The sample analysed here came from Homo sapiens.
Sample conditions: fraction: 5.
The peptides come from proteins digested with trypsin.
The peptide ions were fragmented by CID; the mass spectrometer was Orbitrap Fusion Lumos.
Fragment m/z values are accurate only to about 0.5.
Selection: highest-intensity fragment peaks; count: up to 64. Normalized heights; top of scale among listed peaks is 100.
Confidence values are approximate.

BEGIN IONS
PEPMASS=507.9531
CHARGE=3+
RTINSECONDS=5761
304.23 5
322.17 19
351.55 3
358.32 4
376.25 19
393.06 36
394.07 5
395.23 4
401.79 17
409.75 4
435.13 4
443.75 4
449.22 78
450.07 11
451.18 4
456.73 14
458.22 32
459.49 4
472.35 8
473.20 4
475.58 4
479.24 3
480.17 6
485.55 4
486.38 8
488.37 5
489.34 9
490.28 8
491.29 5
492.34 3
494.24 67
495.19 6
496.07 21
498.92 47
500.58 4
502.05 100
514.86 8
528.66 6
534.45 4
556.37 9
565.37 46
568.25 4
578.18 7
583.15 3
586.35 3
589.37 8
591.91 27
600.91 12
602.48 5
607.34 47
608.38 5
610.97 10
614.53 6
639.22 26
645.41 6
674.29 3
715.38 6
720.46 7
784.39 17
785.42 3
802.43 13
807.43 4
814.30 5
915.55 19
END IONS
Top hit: [TMT6plex]-VEQESLLTAFR 99%
PTMs: a TMT 6/10/11-plex tag on the N-terminus | Precursor error: -1.8 ppm | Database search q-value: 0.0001 | From protein: Ataxin-10 (ATXN10, Q9UBB4) | Position in protein: 123-133 | Species: Homo sapiens | Neutral mass: 1520.837 Da | Order taken from the database: V1-Q3, F10-R11
Peak identities: parent-H2O+++ at 502.05, b6-H2O++ at 449.22, y4+ at 494.24, y5+ at 607.34, b8++ at 565.37, y3+ or b5-H2O++ at 393.06, b6++ or b2+ at 458.22, b9-H2O++ at 591.91, b6+ at 915.55, y3-NH3+ at 376.25, y2+ at 322.17, b5-H2O+ at 784.39, b5++ at 401.79, b5+ at 802.43, b9++ at 600.91, b8-H2O++ at 556.37, b7++ at 514.86, y6+ at 720.46, b4+ at 715.38, y4+ 13C at 495.19, y5+ 13C at 608.38, y7+ at 807.43, b3+ at 586.35